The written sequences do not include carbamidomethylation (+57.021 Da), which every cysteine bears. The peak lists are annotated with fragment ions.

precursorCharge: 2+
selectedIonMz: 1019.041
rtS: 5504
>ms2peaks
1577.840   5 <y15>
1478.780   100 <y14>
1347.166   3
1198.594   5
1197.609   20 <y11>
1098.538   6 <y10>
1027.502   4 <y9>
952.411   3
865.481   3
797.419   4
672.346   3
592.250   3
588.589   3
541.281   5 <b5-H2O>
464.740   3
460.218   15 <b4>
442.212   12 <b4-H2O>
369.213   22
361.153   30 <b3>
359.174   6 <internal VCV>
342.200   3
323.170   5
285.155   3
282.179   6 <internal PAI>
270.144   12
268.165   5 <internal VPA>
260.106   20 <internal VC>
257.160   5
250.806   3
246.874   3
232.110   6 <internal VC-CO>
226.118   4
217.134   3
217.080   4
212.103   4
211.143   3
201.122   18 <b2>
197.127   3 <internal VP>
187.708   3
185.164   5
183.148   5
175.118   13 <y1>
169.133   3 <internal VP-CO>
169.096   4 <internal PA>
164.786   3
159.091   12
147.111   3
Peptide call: TVCVVPAIVAMASGIMVYR [high, 90%]
Formula: C90H153N23O24S3
Intensity explained: 68%
Bond coverage: 8 of 18
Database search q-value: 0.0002
Stretches of unproven order: T1-V2, P6-I8, M11-Y18

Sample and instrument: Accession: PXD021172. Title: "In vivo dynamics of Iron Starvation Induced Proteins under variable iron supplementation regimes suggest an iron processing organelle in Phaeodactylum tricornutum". The sample was obtained from Phaeodactylum tricornutum. Recorded for this sample: material: cells. Enzyme used for proteolysis: trypsin. Note that the instrument was Q Exactive Plus.